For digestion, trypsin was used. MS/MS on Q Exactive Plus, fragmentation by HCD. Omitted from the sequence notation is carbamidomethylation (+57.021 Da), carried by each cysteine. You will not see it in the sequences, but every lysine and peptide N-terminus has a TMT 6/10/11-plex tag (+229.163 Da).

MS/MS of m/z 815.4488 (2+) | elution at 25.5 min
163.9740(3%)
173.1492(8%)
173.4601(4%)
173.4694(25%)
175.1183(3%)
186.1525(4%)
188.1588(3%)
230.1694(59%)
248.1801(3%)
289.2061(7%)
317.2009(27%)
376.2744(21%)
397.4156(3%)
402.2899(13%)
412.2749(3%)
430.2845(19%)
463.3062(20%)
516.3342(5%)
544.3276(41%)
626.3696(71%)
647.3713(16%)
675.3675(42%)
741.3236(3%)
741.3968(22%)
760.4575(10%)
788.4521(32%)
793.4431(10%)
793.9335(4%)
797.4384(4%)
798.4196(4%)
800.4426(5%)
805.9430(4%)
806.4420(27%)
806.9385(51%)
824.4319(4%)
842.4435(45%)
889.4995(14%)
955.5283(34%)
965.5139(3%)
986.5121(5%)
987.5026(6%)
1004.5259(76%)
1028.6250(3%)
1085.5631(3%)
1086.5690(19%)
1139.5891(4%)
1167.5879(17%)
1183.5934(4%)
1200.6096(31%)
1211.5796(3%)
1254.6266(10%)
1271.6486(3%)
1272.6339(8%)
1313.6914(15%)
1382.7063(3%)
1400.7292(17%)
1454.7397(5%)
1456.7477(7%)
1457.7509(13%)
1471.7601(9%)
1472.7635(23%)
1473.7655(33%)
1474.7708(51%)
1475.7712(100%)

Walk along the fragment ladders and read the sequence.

Precursor (2+) at m/z 815.4488: neutral mass 1628.883 Da.

Reading the y ions from the C-terminus, with water plus a proton (19.018) as the start:
y1 376.2744: +357.2566 = K(+229.16)
y2 463.3062: +87.0318 = S
y3 626.3696: +163.0634 = Y
y4 741.3968: +115.0272 = D
y5 842.4435: +101.0467 = T
y6 955.5283: +113.0848 = L/I
y7 1086.5690: +131.0407 = M
y8 1200.6096: +114.0406 = N
y9 1313.6914: +113.0818 = L/I
Subtract the last y ion from the whole peptide (MH+): 316.20 = S with the terminal +229.16

From the N-terminus, the b series, with one proton (1.007) as its origin:
b1 317.2009: +316.1936 = S with the terminal +229.16
b2 430.2845: +113.0836 = L/I
b3 544.3276: +114.0431 = N
b4 675.3675: +131.0399 = M
b5 788.4521: +113.0846 = L/I
b6 889.4995: +101.0474 = T
b7 1004.5259: +115.0264 = D
b8 1167.5879: +163.0620 = Y
b9 1254.6266: +87.0387 = S
MH+ - H2O - last b ion: 357.25 = K(+229.16)

The spectrum is assigned to SLNMLTDYSK, calculated mass 1628.885 Da. The masses do not tell L from I, so that choice is not read from the ladders.

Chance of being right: 0.99
Peak labels: 376.2744 is y1, 463.3062 is y2, 626.3696 is y3, 741.3968 is y4, 842.4435 is y5, 955.5283 is y6, 1086.5690 is y7, 1200.6096 is y8, 1313.6914 is y9, 317.2009 is b1, 430.2845 is b2, 544.3276 is b3, 675.3675 is b4, 788.4521 is b5, 889.4995 is b6, 1004.5259 is b7, 1167.5879 is b8, 1254.6266 is b9, 824.4319 is y5-18, 1183.5934 is y8-17, 412.2749 is b2-18, 986.5121 is b7-18, 987.5026 is b7-17, 289.2061 is a1, 402.2899 is a2, 516.3342 is a3, 647.3713 is a4, 760.4575 is a5, 1139.5891 is a8, 806.4420 is prec-18(2+), 806.9385 is prec-17(2+), 230.1694 is tag ion